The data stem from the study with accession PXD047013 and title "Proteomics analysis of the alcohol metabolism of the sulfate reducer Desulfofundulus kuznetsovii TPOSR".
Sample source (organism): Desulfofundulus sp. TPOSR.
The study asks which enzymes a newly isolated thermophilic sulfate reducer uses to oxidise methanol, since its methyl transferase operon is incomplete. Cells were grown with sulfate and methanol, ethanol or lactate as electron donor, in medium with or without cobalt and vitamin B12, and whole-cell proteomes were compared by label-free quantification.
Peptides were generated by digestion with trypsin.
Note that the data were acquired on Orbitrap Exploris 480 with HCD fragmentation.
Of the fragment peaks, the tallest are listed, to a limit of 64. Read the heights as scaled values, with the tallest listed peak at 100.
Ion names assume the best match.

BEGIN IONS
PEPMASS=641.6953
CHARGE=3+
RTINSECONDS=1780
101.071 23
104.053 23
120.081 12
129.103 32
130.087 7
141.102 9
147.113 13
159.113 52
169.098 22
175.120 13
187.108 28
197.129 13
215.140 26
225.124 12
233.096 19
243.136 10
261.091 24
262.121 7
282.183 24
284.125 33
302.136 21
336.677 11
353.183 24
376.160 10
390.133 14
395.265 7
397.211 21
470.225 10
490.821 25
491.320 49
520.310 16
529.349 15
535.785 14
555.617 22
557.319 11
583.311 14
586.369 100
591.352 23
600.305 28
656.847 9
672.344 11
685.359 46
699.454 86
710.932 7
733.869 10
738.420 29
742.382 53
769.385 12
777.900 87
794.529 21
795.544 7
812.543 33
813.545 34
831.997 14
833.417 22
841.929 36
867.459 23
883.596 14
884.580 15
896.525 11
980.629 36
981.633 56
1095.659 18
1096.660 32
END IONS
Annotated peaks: 147.113 -> y1, 520.310 -> y5, 591.352 -> y6, 738.420 -> y7, 867.459 -> y8, 710.932 -> y13^2, 831.997 -> y15^2, 896.525 -> y16^2, 261.091 -> b2, 390.133 -> b3, 129.103 -> y1-18, 130.087 -> y1-17, 742.382 -> b6-17, 233.096 -> a2, 104.053 -> Imm-M, 120.081 -> Imm-F
Interpretation: MEEIKKAILEFASASKK (high, 99%)
Formula: C86H147N21O26S
Theoretical neutral mass: 1922.0547 Da
Bond coverage: 9 of 16
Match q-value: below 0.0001
Measured neutral mass: 1922.064 Da